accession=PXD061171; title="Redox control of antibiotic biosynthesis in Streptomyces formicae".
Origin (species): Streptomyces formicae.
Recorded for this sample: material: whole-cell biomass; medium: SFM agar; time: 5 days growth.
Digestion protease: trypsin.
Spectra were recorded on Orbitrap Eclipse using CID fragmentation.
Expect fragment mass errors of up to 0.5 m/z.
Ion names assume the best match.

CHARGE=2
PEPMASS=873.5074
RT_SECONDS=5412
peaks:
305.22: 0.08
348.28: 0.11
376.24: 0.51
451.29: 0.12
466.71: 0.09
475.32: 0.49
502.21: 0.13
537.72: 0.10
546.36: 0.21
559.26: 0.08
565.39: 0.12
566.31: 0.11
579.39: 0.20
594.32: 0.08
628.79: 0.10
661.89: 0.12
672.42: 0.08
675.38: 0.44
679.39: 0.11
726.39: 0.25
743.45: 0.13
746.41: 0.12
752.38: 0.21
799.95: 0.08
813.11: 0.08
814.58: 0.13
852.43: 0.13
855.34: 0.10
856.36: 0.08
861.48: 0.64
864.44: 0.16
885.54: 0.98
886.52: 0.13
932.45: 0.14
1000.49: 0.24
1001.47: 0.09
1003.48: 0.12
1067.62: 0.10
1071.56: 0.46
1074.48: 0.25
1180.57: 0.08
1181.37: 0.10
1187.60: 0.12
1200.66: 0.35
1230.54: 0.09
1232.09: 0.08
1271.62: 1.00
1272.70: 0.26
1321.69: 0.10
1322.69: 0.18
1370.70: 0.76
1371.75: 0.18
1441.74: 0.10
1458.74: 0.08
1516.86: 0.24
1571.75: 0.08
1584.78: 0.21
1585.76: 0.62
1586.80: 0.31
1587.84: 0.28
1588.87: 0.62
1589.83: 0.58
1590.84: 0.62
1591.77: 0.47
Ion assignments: 1271.62 is y13, 885.54 is y9, 1370.70 is y14, 861.48 is b6, 376.24 is b1, 475.32 is b2, 1071.56 is y11, 675.38 is b4, 1200.66 is y12, 1272.70 is y13 M+1, 1074.48 is b9, 726.39 is y7-NH3, 1000.49 is y10, 546.36 is b3, 1371.75 is y14 M+1, 864.44 is precursor-H2O 2+, 932.45 is b7, 743.45 is y7, 886.52 is y9 M+1, 814.58 is y8, 1003.48 is b8, 1187.60 is b10, 746.41 is b5, 348.28 is a1, 1001.47 is y10 M+1, 672.42 is y6, 1571.75 is b14, 559.26 is y5, 1458.74 is b13, 594.32 is b10 2+
Matches:
- [TMTpro]-AVAEADAAALSLALR, 99%
Modified residues: a TMTpro tag on the N-terminus | Molecular formula: C70[13C]7H133N19[15N]2O24 | Calculated monoisotopic mass: 1745.0008 Da | Error: -0.3 ppm | Cleavages seen: 12 of 14 | Organism: Streptomyces formicae | Precursor neutral mass: 1745.000 Da